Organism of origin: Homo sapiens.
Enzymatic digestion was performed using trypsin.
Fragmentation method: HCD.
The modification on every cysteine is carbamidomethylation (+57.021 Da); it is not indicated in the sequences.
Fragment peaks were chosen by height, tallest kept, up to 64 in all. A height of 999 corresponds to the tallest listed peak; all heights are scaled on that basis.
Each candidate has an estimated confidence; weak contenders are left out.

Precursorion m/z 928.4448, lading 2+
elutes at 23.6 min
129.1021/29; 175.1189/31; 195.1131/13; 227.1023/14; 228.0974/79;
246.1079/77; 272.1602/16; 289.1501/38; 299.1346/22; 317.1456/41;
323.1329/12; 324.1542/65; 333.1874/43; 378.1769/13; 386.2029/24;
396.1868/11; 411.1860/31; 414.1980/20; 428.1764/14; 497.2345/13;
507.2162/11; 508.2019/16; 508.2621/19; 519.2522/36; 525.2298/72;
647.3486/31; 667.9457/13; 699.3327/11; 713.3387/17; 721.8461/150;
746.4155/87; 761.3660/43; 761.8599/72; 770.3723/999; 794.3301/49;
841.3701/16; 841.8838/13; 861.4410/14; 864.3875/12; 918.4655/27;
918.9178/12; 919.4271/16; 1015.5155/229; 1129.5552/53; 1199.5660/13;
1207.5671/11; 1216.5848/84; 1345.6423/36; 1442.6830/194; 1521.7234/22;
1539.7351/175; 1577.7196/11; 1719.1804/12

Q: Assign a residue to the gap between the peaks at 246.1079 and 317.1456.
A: Measured gap 71.0377 versus residue mass 71.0371: a match to alanine (A).

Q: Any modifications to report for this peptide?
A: No, none to report.

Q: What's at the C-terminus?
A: R (arginine).

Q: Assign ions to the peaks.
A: y15^2 770.3723, y10 1015.5155, y14 1442.6830, y15 1539.7351, y14^2 721.8461, y7 746.4155, y12 1216.5848, b3-H2O 228.0974, b3 246.1079, int PPESN 525.2298, y15-NH3^2 761.8599, int PPE 324.1542, y11 1129.5552, y15-H2O^2 761.3660, y3 333.1874, b4 317.1456, a4 289.1501, y5 519.2522, y13 1345.6423, y6 647.3486, int PPES 411.1860, y1 175.1189, y9 918.4655, a5 386.2029, b4-H2O 299.1346, y15-H2O 1521.7234, b5 414.1980, y10^2 508.2621, y14-NH3^2 713.3387, b9 841.3701, int PESN 428.1764, y8 861.4410, int PE 227.1023, int PP 195.1131, y12-NH3 1199.5660, b5-H2O 396.1868

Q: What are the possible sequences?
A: TSGAPPESNPGDVKGEGTR (prob. 0.99)

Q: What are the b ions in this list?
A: b3, b4, b5 and b9.

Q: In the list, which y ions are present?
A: y1, y3, y5, y6, y7, y8, y9, y10, y11, y12, y13, y14 and y15.

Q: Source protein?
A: Neurofascin (NFASC, O94856), residues 722 to 740.